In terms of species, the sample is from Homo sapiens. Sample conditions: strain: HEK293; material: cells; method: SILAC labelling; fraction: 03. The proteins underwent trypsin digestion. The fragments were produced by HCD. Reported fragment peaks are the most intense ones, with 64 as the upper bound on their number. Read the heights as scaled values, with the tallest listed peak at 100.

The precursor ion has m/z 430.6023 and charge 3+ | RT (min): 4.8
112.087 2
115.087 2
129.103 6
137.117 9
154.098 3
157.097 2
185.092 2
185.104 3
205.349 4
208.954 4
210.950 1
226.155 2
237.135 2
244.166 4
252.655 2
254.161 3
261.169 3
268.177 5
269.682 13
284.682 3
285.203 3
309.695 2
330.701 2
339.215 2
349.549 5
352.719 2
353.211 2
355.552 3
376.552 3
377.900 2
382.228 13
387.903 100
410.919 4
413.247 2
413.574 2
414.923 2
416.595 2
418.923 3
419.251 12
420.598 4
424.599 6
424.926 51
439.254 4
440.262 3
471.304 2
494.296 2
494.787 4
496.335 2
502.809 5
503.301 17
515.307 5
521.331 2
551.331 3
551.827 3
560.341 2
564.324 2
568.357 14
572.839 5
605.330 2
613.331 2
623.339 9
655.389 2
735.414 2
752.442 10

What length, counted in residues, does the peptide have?
Length: 11 residues.

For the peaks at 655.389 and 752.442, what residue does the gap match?
The spacing comes out at 97.053. That corresponds to proline (P), residue mass 97.053.

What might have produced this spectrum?
  KRPRPSPARPK [99%]

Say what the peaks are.
244.17 y2 +PK; 471.30 y4 +AR; 568.36 y5 +P; 284.68 y5^2; 655.39 y6 +S; 752.44 y7 +P; 503.30 y9^2 +PR; 387.90 y10^3 +R; 285.20 b2 +KR; 269.68 b4^2 +PR; 129.10 y1-H2O; 226.16 y2-H2O; 551.33 y5-NH3; 735.41 y7-NH3; 494.30 y9-H2O^2; 494.79 y9-NH3^2; 572.84 y10-NH3^2; 268.18 b2-NH3; 521.33 b4-NH3; 261.17 b4-NH3^2; 309.70 b5-NH3^2; 352.72 b6-H2O^2; 353.21 b6-NH3^2; 515.31 b9-NH3^2; 424.60 parent-H2O^3; 424.93 parent-NH3^3; 157.10 int PS-CO; 185.09 int PS; 254.16 int RP; 112.09 imm(R-NH3)